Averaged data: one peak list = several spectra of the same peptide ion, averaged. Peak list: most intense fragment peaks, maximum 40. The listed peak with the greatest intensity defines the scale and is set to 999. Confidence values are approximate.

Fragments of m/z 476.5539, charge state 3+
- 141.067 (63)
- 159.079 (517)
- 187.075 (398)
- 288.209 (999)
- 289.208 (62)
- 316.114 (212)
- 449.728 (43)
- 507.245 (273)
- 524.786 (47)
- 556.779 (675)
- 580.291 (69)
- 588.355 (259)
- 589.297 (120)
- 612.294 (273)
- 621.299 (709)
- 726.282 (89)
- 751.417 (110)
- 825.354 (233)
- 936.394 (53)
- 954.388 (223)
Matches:
1) DAEVDM[Oxidation]YGKDIR, confident
PTMs: oxidation on M6 | Share of listed intensity explained: 87% | Backbone bonds with an ion: 7 of 11 | Species: Zea mays
Assignments: a2 159.079; b2 187.075; y2 288.209; y2 M+1 289.208; b3 316.114; y7^2 449.728; y8^2 507.245; y9-CH4SO^2 524.786; y9^2 556.779; y5 588.355; y10-CH4SO^2 589.297; y10-H2O^2 612.294; y10^2 621.299; y6 751.417

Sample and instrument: organism=Zea mays. Fragmentation technique: CID.